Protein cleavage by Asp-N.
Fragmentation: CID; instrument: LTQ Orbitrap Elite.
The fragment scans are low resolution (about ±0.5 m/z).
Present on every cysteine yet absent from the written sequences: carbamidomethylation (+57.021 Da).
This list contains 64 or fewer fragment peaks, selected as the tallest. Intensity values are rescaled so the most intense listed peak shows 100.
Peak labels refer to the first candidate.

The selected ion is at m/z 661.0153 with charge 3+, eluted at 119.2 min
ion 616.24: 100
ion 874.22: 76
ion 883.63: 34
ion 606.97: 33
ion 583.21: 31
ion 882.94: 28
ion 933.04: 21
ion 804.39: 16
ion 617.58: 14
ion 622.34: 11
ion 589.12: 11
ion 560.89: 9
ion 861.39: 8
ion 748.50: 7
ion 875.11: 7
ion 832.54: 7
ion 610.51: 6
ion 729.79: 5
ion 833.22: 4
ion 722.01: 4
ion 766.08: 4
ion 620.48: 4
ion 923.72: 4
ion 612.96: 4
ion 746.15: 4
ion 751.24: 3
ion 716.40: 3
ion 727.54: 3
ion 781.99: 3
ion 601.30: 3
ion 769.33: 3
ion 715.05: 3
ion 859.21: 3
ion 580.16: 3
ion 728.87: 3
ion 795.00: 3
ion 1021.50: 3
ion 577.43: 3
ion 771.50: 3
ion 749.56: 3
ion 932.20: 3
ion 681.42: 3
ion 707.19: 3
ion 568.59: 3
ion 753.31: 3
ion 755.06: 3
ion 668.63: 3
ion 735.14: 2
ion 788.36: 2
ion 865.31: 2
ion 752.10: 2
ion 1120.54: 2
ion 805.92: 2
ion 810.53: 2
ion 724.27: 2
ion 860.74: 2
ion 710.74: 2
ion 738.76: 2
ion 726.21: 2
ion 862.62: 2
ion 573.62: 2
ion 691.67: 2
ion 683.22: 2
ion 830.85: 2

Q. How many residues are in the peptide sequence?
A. It has 18 residues.

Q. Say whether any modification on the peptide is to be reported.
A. No modification to report.

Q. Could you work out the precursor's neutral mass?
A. First m/z − 1.00728, then × 3: 1980.024 Da.

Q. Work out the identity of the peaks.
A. 748.50 -> y7; 861.39 -> y8 +I; 1021.50 -> b9; 1120.54 -> b10 +V; 560.89 -> b10++; 617.58 -> b11++ +I; 804.39 -> b14++ +KNM; 882.94 -> b16++ +GT; 589.12 -> b16+++; 622.34 -> b17+++ +V; 874.22 -> b16-H2O++; 749.56 -> y7 13C

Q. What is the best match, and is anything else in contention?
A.
1. DKTYEAALEVIKNMGTVV (almost certain)